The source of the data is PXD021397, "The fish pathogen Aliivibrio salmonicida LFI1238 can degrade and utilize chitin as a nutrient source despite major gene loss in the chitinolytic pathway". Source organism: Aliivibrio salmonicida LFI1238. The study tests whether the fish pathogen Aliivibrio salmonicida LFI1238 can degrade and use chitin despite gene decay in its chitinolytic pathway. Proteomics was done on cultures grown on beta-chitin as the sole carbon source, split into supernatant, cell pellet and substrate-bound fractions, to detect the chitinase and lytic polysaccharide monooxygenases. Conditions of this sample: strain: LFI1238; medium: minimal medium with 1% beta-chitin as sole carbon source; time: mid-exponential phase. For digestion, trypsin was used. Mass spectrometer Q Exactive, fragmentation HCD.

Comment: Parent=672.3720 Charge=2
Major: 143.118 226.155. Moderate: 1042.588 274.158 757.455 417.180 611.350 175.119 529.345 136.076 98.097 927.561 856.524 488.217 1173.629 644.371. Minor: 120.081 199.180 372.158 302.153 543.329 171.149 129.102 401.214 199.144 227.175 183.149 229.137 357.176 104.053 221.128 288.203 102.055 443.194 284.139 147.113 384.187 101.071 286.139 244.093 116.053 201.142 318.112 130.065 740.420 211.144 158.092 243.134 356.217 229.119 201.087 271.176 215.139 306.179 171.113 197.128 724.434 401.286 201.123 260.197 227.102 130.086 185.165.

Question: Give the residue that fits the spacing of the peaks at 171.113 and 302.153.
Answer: The spacing of 131.040 matches methionine (M), whose residue mass is 131.040.

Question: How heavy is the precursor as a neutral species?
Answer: 1342.729 Da, found by subtracting 1.00728 from the m/z and multiplying the difference by 2.

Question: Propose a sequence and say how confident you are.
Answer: [+57.0215]-IMDAVIDQLLR, probability 0.85

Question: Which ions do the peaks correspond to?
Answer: {"101.071": "immonium Q", "104.053": "immonium M", "143.118": "a1", "158.092": "y1-NH3", "171.113": "b1", "175.119": "y1", "199.180": "int(LL-CO)", "201.123": "int(ID-CO)", "227.175": "int(LL)", "229.119": "int(ID)", "244.093": "int(DQ)", "271.176": "y2-NH3", "274.158": "a2", "284.139": "b2-H2O", "286.139": "int(DAV)", "288.203": "y2", "302.153": "b2", "318.112": "int(MDA)", "357.176": "int(IDQ)", "401.286": "y3", "417.180": "b3", "488.217": "b4", "529.345": "y4", "644.371": "y5", "757.455": "y6", "856.524": "y7", "927.561": "y8", "1042.588": "y9", "1173.629": "y10"}